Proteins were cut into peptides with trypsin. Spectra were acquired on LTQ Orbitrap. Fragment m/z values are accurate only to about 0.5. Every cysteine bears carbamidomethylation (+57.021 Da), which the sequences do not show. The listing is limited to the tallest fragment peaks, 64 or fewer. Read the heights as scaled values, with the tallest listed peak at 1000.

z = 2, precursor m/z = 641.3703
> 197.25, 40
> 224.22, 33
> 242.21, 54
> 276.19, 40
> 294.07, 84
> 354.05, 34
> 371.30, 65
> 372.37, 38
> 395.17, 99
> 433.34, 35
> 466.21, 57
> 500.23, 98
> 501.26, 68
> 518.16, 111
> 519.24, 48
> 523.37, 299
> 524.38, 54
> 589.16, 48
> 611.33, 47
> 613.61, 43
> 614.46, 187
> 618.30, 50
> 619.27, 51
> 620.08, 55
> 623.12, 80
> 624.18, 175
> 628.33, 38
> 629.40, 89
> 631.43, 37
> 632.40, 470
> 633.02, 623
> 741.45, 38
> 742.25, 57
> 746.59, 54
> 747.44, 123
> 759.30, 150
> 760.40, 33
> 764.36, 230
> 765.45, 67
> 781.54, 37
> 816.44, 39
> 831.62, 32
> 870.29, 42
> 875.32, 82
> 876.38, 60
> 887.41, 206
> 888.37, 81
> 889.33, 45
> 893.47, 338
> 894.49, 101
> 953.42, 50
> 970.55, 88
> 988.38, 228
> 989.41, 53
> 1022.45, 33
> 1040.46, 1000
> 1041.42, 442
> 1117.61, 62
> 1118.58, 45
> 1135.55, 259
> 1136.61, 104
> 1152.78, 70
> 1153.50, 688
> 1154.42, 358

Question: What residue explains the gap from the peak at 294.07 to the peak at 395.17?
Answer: Taking the difference yields 101.10, in agreement with threonine (T), residue mass 101.05.

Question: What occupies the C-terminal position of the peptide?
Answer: It is lysine (K).

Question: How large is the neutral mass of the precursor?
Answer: 1280.726 Da, which is the difference m/z − 1.00728 multiplied by 2.

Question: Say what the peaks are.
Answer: 294.07 = y2, 395.17 = y3, 466.21 = y4, 523.37 = y5, 764.36 = y7, 893.47 = y8, 1040.46 = y9, 1153.50 = y10, 242.21 = b2, 518.16 = b4, 759.30 = b6, 816.44 = b7, 887.41 = b8, 988.38 = b9, 1135.55 = b10, 619.27 = y6-NH3, 875.32 = y8-H2O, 1022.45 = y9-H2O, 224.22 = b2-H2O, 500.23 = b4-H2O, 628.33 = b5-H2O, 741.45 = b6-H2O, 742.25 = b6-NH3, 970.55 = b9-H2O, 1117.61 = b10-H2O, 632.40 = precursor-H2O++, 519.24 = b4 isotope, 524.38 = y5 isotope, 760.40 = b6 isotope, 765.45 = y7 isotope, 888.37 = b8 isotope, 894.49 = y8 isotope, 989.41 = b9 isotope, 1041.42 = y9 isotope, 1136.61 = b10 isotope, 1154.42 = y10 isotope

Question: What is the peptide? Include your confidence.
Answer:
1. KLFEQLGATFK, firm, 99%

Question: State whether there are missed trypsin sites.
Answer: The missed-cleavage count is 1, with no cut after K1.